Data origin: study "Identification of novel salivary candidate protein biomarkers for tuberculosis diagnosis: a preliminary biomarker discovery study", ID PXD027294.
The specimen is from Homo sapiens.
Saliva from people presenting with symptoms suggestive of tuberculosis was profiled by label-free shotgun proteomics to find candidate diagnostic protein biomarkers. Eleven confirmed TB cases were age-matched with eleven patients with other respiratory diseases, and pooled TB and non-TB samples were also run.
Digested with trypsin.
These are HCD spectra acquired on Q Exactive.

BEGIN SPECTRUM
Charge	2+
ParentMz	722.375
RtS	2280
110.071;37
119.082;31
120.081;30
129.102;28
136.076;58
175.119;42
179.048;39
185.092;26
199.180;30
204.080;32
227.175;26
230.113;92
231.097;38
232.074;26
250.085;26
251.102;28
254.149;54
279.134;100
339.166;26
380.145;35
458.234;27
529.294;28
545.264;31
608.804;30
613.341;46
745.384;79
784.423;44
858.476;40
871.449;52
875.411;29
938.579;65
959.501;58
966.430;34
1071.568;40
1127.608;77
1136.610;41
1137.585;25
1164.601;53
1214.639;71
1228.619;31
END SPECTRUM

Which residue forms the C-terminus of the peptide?
That is arginine (R).

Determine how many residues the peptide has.
It has 14 residues.

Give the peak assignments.
175.119 [y1 +R], 458.234 [y4 +PGE], 545.264 [y5 +S], 745.384 [y7 +SL], 858.476 [y8 +L], 959.501 [y9 +T], 1127.608 [y11 +PA], 1214.639 [y12 +S], 230.113 [b2 +TQ]

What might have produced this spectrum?
TQSPATLSLSPGER
Probability: 99%

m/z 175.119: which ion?
Peak at m/z 175.119, assigned y1: the last residue (R), charge 1+.